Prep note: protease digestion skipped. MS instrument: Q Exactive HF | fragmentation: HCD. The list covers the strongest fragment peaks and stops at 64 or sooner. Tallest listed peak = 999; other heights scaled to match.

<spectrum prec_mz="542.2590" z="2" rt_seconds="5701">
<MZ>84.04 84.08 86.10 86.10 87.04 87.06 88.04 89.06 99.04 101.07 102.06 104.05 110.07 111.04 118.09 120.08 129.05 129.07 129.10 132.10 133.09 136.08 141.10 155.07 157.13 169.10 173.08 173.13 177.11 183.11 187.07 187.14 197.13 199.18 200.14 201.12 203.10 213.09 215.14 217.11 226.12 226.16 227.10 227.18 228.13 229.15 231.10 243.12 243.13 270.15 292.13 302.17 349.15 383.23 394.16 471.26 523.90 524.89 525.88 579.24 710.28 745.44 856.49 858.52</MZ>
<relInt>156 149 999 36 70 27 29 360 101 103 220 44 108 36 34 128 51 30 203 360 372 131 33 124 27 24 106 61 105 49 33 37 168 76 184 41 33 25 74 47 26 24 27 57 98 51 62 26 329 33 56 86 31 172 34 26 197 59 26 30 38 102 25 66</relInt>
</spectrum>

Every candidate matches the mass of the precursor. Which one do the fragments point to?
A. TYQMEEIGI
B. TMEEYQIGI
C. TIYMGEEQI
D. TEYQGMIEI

Answer: D (TEYQGMIEI). The b and y ions that match come to 1 for A, 1 for B, 2 for C and 5 for D.

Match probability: 0.98
Ions assigned: 132.10 y1, 231.10 b2, 394.16 b3, 579.24 b5, 710.28 b6, 243.13 y2-18, 213.09 b2-18, 203.10 a2, 349.15 internal YQG, 84.04 Imm-E-18, 86.10 Imm-L/I, 101.07 Imm-Q, 102.06 Imm-E, 104.05 Imm-M, 136.08 Imm-Y